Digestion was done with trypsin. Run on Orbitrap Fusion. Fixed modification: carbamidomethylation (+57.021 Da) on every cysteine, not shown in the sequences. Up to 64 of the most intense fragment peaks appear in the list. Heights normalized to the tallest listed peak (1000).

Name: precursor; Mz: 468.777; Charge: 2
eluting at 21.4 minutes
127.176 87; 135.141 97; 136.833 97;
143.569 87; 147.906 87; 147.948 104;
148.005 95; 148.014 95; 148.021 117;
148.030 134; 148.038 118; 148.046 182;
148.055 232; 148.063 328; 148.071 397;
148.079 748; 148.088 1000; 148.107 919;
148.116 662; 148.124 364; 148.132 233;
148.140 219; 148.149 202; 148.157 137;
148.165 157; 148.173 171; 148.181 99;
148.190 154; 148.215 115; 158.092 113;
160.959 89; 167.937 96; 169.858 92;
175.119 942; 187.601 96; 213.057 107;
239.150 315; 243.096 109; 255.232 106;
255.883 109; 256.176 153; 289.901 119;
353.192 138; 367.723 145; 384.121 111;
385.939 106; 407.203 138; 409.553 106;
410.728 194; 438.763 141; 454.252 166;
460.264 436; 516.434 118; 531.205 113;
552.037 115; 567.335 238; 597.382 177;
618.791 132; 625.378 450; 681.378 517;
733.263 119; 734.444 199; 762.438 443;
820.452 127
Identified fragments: 175.119 y1 +R, 454.252 y4 +AAH, 567.335 y5 +L, 681.378 y6 +N, 256.176 b2 +VR, 625.378 b6, 762.438 b7 +H, 158.092 y1-NH3, 820.452 y7-NH3, 410.728 y7-NH3^2, 239.150 b2-NH3, 353.192 b3-NH3, 597.382 a6, 734.444 a7, 460.264 parent-NH3^2
Shortlist:
* VRNLAAHR (98%)
Modified residues: none | Monoisotopic mass: 935.5413 Da | Intensity explained: 32% | Measured neutral mass: 935.539 Da | Residues the ladder does not order: V1-R2